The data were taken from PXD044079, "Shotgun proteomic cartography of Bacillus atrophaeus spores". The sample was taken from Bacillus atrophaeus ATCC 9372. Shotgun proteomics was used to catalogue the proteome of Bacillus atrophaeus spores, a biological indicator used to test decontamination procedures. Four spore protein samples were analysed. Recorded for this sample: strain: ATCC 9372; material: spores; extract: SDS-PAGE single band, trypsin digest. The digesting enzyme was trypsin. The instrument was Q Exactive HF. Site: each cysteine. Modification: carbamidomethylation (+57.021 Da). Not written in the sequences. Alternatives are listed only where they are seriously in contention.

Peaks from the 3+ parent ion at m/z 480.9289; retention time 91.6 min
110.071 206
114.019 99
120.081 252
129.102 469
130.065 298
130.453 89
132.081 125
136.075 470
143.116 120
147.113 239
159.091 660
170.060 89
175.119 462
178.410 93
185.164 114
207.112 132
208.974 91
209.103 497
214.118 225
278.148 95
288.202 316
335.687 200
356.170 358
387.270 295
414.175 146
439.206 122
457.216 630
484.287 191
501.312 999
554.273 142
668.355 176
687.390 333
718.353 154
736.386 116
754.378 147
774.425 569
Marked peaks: {"y1": 175.12, "y2": 288.20, "y3": 387.27, "y4": 501.31, "y5": 687.39, "y6": 774.43, "b2": 209.10, "b3": 356.17, "b4": 457.22, "b5": 554.27, "b7": 754.38, "y4-NH3": 484.29, "y5-NH3(2+)": 335.69, "b4-H2O": 439.21, "b7-H2O": 736.39, "internal NV": 214.12, "imm H": 110.07, "imm F": 120.08, "imm W": 159.09}
Best candidate: AHFTPLSWNVIR, 99%
Formula: C68H101N19O16
Theoretical neutral mass: 1439.7674 Da
Matched intensity: 69%
Protein: non-reducing end alpha-L-arabinofuranosidase (BATR1942_12120, A0ABN3ZCB6)
Position in protein: 484-495
Protein's organism: Bacillus atrophaeus
Order not shown by the fragments: A1-H2